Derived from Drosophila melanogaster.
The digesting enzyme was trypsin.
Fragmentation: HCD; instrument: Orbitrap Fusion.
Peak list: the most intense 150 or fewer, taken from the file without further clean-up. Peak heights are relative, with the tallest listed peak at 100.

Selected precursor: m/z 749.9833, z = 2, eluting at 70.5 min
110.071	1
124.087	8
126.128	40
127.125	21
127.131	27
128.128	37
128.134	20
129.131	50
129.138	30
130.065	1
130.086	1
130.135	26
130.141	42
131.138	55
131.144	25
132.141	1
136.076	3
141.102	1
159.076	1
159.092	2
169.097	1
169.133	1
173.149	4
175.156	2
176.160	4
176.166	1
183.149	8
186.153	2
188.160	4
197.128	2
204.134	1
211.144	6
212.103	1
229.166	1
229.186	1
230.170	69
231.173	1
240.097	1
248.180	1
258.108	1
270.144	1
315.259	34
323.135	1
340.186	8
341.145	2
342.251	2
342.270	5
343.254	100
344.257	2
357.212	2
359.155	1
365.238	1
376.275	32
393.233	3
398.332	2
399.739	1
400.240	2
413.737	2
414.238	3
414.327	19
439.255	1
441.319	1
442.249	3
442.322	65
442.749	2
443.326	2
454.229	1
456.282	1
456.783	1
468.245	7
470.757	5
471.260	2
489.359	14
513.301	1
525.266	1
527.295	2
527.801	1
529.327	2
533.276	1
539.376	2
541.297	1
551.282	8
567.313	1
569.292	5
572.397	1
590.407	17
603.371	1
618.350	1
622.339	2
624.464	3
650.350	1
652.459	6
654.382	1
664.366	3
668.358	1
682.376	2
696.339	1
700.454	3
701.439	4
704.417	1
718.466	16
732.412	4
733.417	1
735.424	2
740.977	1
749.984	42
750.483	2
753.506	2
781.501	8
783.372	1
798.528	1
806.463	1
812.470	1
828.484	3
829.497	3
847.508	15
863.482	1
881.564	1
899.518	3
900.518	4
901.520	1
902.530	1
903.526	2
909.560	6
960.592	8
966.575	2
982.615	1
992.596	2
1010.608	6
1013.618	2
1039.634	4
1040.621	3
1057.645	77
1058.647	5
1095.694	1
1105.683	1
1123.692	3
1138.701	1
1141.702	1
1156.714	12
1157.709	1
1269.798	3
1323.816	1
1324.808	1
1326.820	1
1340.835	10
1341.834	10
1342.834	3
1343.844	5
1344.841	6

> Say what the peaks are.
| m/z | ion |
|---|---|
| 343.254 | b1 |
| 1057.645 | y7 |
| 230.170 | whole tag |
| 442.322 | b2 |
| 131.138 | reporter ion |
| 129.131 | reporter ion |
| 130.141 | reporter ion |
| 749.984 | precursor++ |
| 126.128 | reporter ion |
| 128.128 | reporter ion |
| 315.259 | a1 |
| 376.275 | y1 |
| 129.138 | reporter ion |
| 127.131 | reporter ion |
| 130.135 | reporter ion |
| 131.144 | reporter ion |
| 127.125 | reporter ion |
| 128.134 | reporter ion |
| 414.327 | a2 |
| 590.407 | y3 |
| 718.466 | y4 |
| 847.508 | y5 |
| 489.359 | y2 |
| 1156.714 | y8 |
| 183.149 | int PL-CO |
| 781.501 | b5 |
| 340.186 | int PLE |
| 960.592 | y6 |
| 468.245 | int PLEQ |
| 211.144 | int PL |
| 909.560 | b6 |
| 1010.608 | b7 |
| 652.459 | b4 |
| 569.292 | int PLEQT |
| 1058.647 | y7 13C |
| 1039.634 | y7-H2O |
| 701.439 | y4-NH3 |
| 829.497 | y5-H2O |
| 1040.621 | y7-NH3 |
| 624.464 | a4 |
| 700.454 | y4-H2O |
| 1123.692 | b8 |
| 753.506 | a5 |
| 341.145 | int EQT-H2O |
| 529.327 | y7++ |
| 539.376 | b3 |
| 992.596 | b7-H2O |
| 750.483 | precursor++ 13C |
| 197.128 | int VP |
| 443.326 | b2 13C |
| 344.257 | b1 13C |
| 682.376 | int PLEQTI |
| 258.108 | int EQ |
| 881.564 | a6 |
| 982.615 | a7 |
| 231.173 | whole tag 13C |
| 740.977 | precursor-H2O++ |
| 240.097 | int EQ-H2O |
| 1105.683 | b8-H2O |
| 572.397 | y3-H2O |
| 1157.709 | y8 13C |
| 169.133 | int VP-CO |
| 1095.694 | a8 |
| 359.155 | int EQT |
| 439.255 | int VPLE |
| 1138.701 | y8-H2O |
| 132.141 | reporter ion 13C |

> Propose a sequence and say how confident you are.
1) [TMT6plex]-LVPLEQTIK[TMT6plex] (near certain, 99%)